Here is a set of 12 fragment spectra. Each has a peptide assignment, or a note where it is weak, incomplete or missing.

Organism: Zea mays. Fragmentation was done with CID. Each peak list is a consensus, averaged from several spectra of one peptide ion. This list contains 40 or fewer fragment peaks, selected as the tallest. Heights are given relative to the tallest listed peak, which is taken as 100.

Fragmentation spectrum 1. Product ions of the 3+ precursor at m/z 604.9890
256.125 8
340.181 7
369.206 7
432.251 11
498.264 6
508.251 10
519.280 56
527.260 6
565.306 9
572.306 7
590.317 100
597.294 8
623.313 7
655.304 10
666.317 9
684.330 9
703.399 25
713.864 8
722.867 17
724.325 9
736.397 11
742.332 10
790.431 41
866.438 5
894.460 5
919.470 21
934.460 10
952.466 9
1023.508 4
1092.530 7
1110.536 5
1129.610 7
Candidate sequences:
1) SAPLPMSPLESLASSAVR [almost certain]
Mods: none
Share of listed intensity explained: 84%
Fragment ions:
  256.125 b3
  340.181 int PLE
  369.206 b4
  432.251 y4
  519.280 y5
  565.306 y11^2+
  572.306 y6-H2O
  590.317 y6
  597.294 b6
  623.313 int PLPMSP
  655.304 int PMSPLE
  666.317 b7-H2O
  684.330 b7
  703.399 y7
  713.864 y14-H2O^2+
  722.867 y14^2+
  790.431 y8
  894.460 b9
  919.470 y9
  1023.508 b10
  1092.530 b11-H2O
  1110.536 b11
  1129.610 y11

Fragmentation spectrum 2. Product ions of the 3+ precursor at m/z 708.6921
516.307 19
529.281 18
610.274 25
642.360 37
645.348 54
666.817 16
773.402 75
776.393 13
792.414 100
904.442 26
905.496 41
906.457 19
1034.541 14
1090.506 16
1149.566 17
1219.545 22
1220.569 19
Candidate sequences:
1) RPQFIMMADELFEQLQK [almost certain]
Mods: none
Share of listed intensity explained: 90%
Fragment ions:
  516.307 y4
  529.281 b4
  610.274 b10^2+
  642.360 b5
  645.348 y5
  666.817 b11^2+
  773.402 b6
  792.414 y6
  904.442 b7
  905.496 y7
  1034.541 y8
  1090.506 b9
  1149.566 y9
  1219.545 b10

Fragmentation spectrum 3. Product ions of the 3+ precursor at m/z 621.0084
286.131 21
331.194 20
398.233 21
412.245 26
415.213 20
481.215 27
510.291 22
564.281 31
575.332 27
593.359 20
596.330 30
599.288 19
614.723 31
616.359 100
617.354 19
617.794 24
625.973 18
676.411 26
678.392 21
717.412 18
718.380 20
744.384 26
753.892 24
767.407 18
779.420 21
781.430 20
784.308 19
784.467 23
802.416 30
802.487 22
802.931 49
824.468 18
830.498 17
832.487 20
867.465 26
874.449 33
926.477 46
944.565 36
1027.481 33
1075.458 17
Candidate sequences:
1) SGLPALGPLEFYSVVSPK [highly likely]
Mods: none
Share of listed intensity explained: 36%
Fragment ions:
  331.194 y3
  412.245 y4-H2O
  596.330 b7
  616.359 y6
  617.354 y6 M+1
  718.380 y13^2+
  753.892 y14^2+
  779.420 y7
  802.416 y15^2+
  802.931 y15^2+ M+1
  926.477 y8

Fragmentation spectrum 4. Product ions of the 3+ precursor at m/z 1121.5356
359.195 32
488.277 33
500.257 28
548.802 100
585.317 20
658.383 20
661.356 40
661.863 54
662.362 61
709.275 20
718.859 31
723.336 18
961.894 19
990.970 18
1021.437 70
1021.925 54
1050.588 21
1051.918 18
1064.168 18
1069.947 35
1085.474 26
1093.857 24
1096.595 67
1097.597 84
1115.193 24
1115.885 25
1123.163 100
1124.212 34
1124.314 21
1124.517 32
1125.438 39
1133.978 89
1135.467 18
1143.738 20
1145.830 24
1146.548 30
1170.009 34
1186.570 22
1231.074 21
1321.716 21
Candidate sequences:
1) SSPLGEGDEHVAASGAAGGEFDPGAPPPFGLAEIR [about even]
Fragment ions:
  488.277 y4
  548.802 y10^2+
  658.383 y6
  661.356 y13^2+
  661.863 y13^2+ M+1
  662.362 y13^2+ M+2
  718.859 y14^2+
  1021.437 b22^2+
  1021.925 b22^2+ M+1
  1069.947 b23^2+
  1096.595 y10
  1097.597 y10 M+1
  1133.978 b25^2+
  1321.716 y13

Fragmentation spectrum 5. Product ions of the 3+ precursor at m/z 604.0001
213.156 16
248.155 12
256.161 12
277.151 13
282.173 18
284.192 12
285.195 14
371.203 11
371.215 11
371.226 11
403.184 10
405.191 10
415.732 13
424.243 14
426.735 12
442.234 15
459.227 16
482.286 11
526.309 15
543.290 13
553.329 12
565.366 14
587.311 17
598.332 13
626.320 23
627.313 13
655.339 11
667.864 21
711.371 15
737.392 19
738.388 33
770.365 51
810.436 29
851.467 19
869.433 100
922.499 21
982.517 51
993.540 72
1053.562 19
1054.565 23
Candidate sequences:
1) QLFSPALAIVDEHLTR [almost certain]
Mods: none
Share of listed intensity explained: 58%
Fragment ions:
  213.156 int IV
  256.161 int ALA
  282.173 int PAL
  284.192 int AIV
  371.203 b3-H2O
  371.226 y3-H2O
  459.227 b4-NH3
  526.309 y4
  565.366 int PALAIV
  626.320 b6-H2O
  627.313 b6-NH3
  655.339 y5
  667.864 y12^2+
  711.371 b13^2+
  770.365 y6
  810.436 b8-H2O
  869.433 y7
  982.517 y8
  1053.562 y9
  1054.565 y9 M+1

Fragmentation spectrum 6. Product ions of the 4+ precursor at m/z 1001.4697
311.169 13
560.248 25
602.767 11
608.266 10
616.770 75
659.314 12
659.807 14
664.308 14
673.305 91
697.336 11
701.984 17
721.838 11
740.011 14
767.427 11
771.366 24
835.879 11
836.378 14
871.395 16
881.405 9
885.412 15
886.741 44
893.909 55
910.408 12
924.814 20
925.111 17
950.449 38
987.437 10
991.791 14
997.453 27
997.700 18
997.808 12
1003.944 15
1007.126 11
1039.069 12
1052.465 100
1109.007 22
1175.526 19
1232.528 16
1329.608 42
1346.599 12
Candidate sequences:
1) TRPVGMSEEMNLPVNMLPVTYPQSHNYQQDDFHK [about even]
Fragment ions:
  311.169 int PVN
  616.770 b11^2+
  664.308 b12-H2O^2+
  673.305 b12^2+
  701.984 y17^3+
  721.838 b13^2+
  771.366 b14^2+
  886.741 y22^3+
  893.909 b16^2+
  950.449 b17^2+
  987.437 b9
  1003.944 y16^2+
  1052.465 y17^2+
  1109.007 y18^2+
  1232.528 b11
  1329.608 y22^2+

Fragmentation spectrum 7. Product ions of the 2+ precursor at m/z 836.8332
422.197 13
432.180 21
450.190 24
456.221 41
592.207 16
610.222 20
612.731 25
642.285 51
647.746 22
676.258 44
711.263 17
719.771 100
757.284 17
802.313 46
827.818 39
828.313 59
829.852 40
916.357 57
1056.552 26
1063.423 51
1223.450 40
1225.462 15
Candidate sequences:
1) SFSGAC[Carbamidomethyl]FNC[Carbamidomethyl]GESGHR [almost certain]
Mods: carbamidomethylation on C6 and carbamidomethylation on C9
Share of listed intensity explained: 86%
Fragment ions:
  422.197 a5
  432.180 b5-H2O
  450.190 b5
  456.221 y4
  592.207 b6-H2O
  610.222 b6
  642.285 y6
  647.746 y11^2+
  676.258 y12^2+
  711.263 y13-NH3^2+
  719.771 y13^2+
  757.284 b7
  802.313 y7
  827.818 prec-H2O^2+
  828.313 prec-NH3^2+
  916.357 y8
  1063.423 y9
  1223.450 y10

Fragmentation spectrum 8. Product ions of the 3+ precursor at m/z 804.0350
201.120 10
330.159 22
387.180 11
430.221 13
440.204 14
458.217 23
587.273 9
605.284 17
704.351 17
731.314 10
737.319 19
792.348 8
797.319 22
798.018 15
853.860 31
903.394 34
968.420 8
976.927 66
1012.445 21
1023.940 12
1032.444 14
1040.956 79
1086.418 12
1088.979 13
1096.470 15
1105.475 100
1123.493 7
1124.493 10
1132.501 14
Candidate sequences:
1) SLEGAFVLNQHQPAEHDESSSQ [highly likely]
Mods: none
Share of listed intensity explained: 94%
Fragment ions:
  201.120 b2
  330.159 b3
  387.180 b4
  430.221 a5
  440.204 b5-H2O
  458.217 b5
  587.273 b6-H2O
  605.284 b6
  704.351 b7
  737.319 y20^3+
  797.319 y14^2+
  798.018 prec-H2O^3+
  853.860 y15^2+
  903.394 y16^2+
  968.420 y17-NH3^2+
  976.927 y17^2+
  1012.445 y18^2+
  1032.444 y19-NH3^2+
  1040.956 y19^2+
  1086.418 y10
  1088.979 b20^2+
  1096.470 y20-H2O^2+
  1105.475 y20^2+
  1123.493 b21-H2O^2+
  1132.501 b21^2+

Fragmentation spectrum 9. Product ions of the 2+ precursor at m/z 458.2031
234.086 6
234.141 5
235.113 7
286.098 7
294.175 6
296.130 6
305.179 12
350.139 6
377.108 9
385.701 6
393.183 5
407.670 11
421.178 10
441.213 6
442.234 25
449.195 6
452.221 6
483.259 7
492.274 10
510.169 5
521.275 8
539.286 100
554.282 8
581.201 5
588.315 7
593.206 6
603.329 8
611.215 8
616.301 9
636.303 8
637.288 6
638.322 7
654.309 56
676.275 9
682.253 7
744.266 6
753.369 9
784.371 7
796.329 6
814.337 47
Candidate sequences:
1) TC[Carbamidomethyl]DPHASK [almost certain]
Mods: carbamidomethylation on C2
Share of listed intensity explained: 75%
Fragment ions:
  234.086 a2
  234.141 y2
  235.113 int PH
  296.130 int HAS
  305.179 y3
  350.139 int DPH
  377.108 b3
  393.183 int PHAS
  407.670 y7^2+
  421.178 int DPHA
  442.234 y4
  449.195 prec-H2O^2+
  510.169 int C[Carbamidomethyl]DPH
  521.275 y5-H2O
  539.286 y5
  593.206 b5-H2O
  611.215 b5
  636.303 y6-H2O
  637.288 y6-NH3
  654.309 y6
  682.253 b6
  796.329 y7-H2O
  814.337 y7

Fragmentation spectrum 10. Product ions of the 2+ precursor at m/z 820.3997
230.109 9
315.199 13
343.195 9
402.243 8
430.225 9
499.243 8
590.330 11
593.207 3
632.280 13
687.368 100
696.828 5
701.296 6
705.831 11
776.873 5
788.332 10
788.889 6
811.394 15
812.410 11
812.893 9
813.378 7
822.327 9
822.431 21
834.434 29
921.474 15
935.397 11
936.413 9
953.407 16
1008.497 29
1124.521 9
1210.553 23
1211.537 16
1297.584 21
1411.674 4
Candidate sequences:
1) SAAISSDSSFPSTNLR [almost certain]
Mods: none
Share of listed intensity explained: 81%
Fragment ions:
  230.109 b3
  315.199 a4
  343.195 b4
  402.243 y3
  430.225 b5
  499.243 b6-H2O
  632.280 b7
  687.368 y6
  696.828 y13-H2O^2+
  701.296 b8-H2O
  705.831 y13^2+
  776.873 y15^2+
  788.332 b9-H2O
  811.394 prec-H2O^2+
  834.434 y7
  921.474 y8
  935.397 b10-H2O
  936.413 b10-H2O M+1
  953.407 b10
  1008.497 y9
  1210.553 y11
  1211.537 y11 M+1
  1297.584 y12

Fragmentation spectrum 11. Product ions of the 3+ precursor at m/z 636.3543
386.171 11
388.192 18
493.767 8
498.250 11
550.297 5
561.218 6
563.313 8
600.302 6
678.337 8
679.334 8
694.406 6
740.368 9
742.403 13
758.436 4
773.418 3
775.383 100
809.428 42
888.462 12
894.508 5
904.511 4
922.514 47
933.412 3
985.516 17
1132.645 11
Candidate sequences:
1) TPIPTLADIPLPDSSLTR [highly likely]
Mods: none
Share of listed intensity explained: 79%
Fragment ions:
  388.192 y7^2+
  498.250 int PTLAD
  563.313 y5
  678.337 y6
  694.406 b7
  775.383 y7
  809.428 b8
  888.462 y8
  894.508 a9
  904.511 b9-H2O
  922.514 b9
  985.516 y9
  1132.645 b11

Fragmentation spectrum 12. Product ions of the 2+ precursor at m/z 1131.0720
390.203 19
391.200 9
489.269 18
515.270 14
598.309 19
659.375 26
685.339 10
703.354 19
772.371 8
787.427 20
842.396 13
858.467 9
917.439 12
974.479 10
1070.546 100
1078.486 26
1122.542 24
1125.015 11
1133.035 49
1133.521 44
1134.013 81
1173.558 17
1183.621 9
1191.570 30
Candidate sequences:
1) SNILSTSSSNSLPDAQGLVSGAR [highly likely]
Mods: none
Share of listed intensity explained: 65%
Fragment ions:
  390.203 y4
  391.200 y4 M+1
  489.269 y5
  515.270 b5
  598.309 b6-H2O
  659.375 y7
  685.339 b7-H2O
  703.354 b7
  772.371 b8-H2O
  787.427 y8
  858.467 y9
  917.439 y19^2+
  1070.546 y11
  1078.486 b11
  1122.542 prec-NH3^2+
  1173.558 b12-H2O
  1183.621 y12
  1191.570 b12